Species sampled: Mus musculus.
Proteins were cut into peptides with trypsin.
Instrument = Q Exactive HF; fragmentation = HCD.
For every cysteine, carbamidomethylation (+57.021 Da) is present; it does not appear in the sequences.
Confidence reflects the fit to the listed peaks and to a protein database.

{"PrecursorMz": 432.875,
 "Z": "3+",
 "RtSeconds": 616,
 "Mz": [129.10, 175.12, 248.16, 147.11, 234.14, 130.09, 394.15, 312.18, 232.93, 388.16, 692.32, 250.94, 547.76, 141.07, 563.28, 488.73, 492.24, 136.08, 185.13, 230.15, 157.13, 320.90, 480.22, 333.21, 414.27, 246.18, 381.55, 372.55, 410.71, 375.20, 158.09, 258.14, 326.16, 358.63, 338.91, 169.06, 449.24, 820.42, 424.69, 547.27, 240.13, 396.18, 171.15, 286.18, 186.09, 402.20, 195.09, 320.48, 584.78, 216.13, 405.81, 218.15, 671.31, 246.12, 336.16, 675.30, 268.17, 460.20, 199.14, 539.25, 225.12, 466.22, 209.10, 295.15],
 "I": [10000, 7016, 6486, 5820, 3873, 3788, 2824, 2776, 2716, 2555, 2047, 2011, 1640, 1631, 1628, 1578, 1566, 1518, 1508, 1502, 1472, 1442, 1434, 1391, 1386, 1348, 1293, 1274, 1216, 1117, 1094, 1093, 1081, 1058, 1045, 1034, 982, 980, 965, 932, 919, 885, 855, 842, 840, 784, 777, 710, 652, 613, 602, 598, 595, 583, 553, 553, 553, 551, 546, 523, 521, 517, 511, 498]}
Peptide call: ANQYKENHHR
Assignment confidence: confident, 99%
Alternative assignments: none close
PTMs: none; Formula: C54H81N21O17; Bonds covered: 8 of 9; Organism: Mus musculus; Measured neutral mass: 1295.603 Da
Peak assignments:
mz,ion
136.08,immonium Y
158.09,a2
169.06,b2-17
175.12,y1
186.09,b2
225.12,y3^2
295.15,y2-17
312.18,y2
402.20,y6-17^2
410.71,y6^2
449.24,y3
492.24,y7^2
547.27,y8-18^2
547.76,y8-17^2
563.28,y4
675.30,y5-17
692.32,y5
820.42,y6